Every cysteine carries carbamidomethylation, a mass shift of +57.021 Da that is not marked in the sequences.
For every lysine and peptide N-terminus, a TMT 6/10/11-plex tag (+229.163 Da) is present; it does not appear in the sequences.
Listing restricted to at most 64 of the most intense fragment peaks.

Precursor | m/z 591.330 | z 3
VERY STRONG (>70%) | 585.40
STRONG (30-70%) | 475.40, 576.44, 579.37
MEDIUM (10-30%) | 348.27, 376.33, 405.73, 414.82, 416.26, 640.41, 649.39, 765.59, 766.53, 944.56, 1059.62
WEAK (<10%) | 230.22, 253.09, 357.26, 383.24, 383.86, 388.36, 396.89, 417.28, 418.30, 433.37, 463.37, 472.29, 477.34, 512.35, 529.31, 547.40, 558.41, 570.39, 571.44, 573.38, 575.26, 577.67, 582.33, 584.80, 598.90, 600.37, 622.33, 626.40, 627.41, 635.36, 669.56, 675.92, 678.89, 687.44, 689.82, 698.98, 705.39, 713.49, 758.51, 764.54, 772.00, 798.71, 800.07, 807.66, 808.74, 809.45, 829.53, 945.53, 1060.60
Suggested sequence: WLASAADDHTVK - 0.99
Mods: only the fixed ones
Molecular formula: C74[13C]8H128N18[15N]2O23
Monoisotopic mass: 1770.9670 Da
Protein match: Katanin p80 WD40 repeat-containing subunit B1 (KATNB1, Q9BVA0)
Location: 161-172
Protein's organism: Homo sapiens
Neutral mass: 1770.968 Da
Assigned peaks: {"y1 +K": 376.33, "y2 +V": 475.40, "y3 +T": 576.44, "y4 +H": 713.49, "y5++ +D": 414.82, "y6++ +D": 472.29, "y10++": 622.33, "y11++ +L": 678.89, "b1 +W": 416.26, "b2 +L": 529.31, "b3 +A": 600.37, "b4 +S": 687.44, "b5 +A": 758.51, "b6 +A": 829.53, "b7 +D": 944.56, "b8 +D": 1059.62, "b9++ +H": 598.90, "b10++ +T": 649.39, "b11++ +V": 698.98, "y3-H2O": 558.41, "b10-H2O++": 640.41, "a1": 388.36, "parent-H2O+++": 585.40, "b7 13C": 945.53, "b8 13C": 1060.60}

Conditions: The sample material stems from Homo sapiens. Experimental condition: run type: fraction series; strain: Jurkat; material: cells; health: T-cell acute lymphoblastic leukemia cell line; time: 4 hours; tmt channels: vehicle (DMSO) x3, ALV1 1 µM, ALV2 1 µM; fraction: 15. The proteins underwent trypsin digestion. Fragmentation was carried out by CID, with Orbitrap Fusion Lumos as the instrument. Fragment masses are of low resolution, good to about 0.5 m/z.